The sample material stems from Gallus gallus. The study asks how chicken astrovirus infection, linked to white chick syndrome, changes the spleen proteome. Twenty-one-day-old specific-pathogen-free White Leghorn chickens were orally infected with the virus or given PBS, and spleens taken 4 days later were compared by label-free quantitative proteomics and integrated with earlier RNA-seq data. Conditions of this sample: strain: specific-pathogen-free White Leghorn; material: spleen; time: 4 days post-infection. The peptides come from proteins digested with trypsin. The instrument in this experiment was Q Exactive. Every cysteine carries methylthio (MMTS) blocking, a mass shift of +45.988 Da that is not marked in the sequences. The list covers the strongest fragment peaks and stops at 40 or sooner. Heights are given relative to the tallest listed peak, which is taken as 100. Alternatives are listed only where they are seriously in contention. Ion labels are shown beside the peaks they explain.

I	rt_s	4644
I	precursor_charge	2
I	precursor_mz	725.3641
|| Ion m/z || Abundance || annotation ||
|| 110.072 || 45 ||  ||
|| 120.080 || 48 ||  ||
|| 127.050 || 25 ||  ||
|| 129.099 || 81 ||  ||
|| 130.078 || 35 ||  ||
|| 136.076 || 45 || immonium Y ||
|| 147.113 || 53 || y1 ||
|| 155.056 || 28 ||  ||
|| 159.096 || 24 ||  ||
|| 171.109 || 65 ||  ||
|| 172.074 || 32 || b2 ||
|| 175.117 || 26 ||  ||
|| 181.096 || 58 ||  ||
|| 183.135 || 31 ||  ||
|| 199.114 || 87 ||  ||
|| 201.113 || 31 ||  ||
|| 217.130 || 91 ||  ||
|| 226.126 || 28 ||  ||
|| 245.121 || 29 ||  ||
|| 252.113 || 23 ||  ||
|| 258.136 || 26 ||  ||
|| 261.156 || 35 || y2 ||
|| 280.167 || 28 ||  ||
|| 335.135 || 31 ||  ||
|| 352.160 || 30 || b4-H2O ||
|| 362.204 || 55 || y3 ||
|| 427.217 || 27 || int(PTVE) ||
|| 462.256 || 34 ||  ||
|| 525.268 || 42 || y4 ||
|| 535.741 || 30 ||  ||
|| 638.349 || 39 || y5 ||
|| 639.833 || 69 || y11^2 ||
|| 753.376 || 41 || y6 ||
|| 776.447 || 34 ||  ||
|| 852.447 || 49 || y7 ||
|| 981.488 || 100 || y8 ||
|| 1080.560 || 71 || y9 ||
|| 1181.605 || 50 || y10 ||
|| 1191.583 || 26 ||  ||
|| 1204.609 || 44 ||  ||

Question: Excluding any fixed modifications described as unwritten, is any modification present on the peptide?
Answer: No.

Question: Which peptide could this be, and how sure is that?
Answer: GNPTVEVDLYTNK
Assignment confidence: 0.99

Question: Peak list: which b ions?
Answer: b2.

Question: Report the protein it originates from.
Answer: Alpha-enolase (ENO1, P51913), residues 16 to 28 (other genes whose proteins hold it: 1).

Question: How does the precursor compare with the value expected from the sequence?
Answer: Calculation gives m/z 725.3646, hence an error of -0.7 ppm.

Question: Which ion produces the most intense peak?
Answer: m/z 981.488 is due to y8, that is, the last 8 residues (EVDLYTNK), charge 1+.